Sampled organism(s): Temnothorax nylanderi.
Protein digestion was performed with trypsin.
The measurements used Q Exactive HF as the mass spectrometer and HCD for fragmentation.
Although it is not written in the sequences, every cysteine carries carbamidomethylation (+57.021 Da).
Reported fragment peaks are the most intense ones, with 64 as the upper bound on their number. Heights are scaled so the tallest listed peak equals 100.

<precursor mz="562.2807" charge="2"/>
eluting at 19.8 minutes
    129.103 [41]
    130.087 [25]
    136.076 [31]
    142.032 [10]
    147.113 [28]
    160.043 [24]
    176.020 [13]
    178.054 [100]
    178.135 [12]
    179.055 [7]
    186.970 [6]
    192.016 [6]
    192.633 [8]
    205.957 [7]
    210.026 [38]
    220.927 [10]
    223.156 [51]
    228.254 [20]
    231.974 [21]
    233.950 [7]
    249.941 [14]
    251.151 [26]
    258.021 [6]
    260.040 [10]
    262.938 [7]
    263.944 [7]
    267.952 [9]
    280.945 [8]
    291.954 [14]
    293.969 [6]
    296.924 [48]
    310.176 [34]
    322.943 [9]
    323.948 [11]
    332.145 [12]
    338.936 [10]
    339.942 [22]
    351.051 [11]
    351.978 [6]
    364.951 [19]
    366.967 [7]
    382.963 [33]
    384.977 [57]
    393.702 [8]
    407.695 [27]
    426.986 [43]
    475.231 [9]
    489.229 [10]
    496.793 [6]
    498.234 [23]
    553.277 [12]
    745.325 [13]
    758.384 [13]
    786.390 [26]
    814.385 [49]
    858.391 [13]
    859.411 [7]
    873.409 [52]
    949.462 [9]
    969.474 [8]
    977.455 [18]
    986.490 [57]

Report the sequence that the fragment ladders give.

Precursor at m/z 562.2807 and 2+, hence neutral mass 1122.547 Da.

Starting from water plus a proton (19.018), the y series reads from the C-terminus:
y1 147.113: +128.095 = K
y2 310.176: +163.063 = Y
y? 758.384: +448.208 = residues left unassigned
y? 873.409: +115.025 = D
y? 986.490: +113.081 = L/I
Gap between the last y ion and the whole peptide (MH+): 137.06 = H

With a proton (1.007) as the starting point, the b ladder from the N-terminus reads:
b2 251.151: +250.144 = a gap consistent with H + L/I
b? 814.385: +563.234 = residues left unassigned
b? 977.455: +163.070 = Y
From the final b ion to the whole peptide (MH+ minus water): 128.09 = K

The steps fix HLD[gap 448.208]YK, where a mass stands for residues that they leave open. L stands for leucine or isoleucine, which have the same mass.

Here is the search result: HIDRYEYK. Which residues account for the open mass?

448.208 Da is RYE, whose residues add up to 448.207.
Whole peptide: calculated 1122.546 Da, measured 1122.547.

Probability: 98%
Matched peaks: 986.490: y7 | 873.409: y6 | 223.156: a2 | 814.385: b6 | 129.103: y1-18 | 310.176: y2 | 136.076: imm(Y) | 147.113: y1 | 407.695: b6^2+ | 786.390: a6 | 251.151: b2 | 130.087: y1-17 | 977.455: b7 | 758.384: y5 | 553.277: p-18^2+ | 489.229: b7^2+ | 969.474: y7-17